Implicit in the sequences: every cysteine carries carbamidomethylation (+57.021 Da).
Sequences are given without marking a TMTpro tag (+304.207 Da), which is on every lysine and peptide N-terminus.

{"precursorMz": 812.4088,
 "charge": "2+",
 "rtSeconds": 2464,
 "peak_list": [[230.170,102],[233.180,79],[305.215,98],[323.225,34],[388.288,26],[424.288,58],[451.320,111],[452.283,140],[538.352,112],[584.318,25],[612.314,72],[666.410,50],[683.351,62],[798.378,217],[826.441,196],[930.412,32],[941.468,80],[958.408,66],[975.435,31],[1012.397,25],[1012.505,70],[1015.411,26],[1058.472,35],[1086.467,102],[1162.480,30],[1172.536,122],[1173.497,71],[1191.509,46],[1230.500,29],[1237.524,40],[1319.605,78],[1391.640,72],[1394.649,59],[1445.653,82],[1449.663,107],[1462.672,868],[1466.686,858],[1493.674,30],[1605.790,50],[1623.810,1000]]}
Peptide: FCADCQSK
Posterior probability: 99%
Mass error: -0.7 ppm
Bonds covered: 7 of 7
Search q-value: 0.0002
Residues the ladder does not order: none
What each peak is:
305.215	tag ion
424.288	a1
451.320	y1
452.283	b1
538.352	y2
584.318	a2
612.314	b2
666.410	y3
683.351	b3
798.378	b4
826.441	y4
930.412	a5
941.468	y5
958.408	b5
1012.505	y6
1058.472	a6
1086.467	b6
1172.536	y7
1173.497	b7
1623.810	p

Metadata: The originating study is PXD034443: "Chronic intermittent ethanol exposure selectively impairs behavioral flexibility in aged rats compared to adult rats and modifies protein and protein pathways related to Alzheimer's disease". The sample comes from Rattus norvegicus. Experimental condition: material: hippocampus; time: aged (70 weeks old at start); tmt mix: ethanol gavage and water gavage rats; fraction: 6. enzyme=trypsin. Recorded on Q Exactive HF.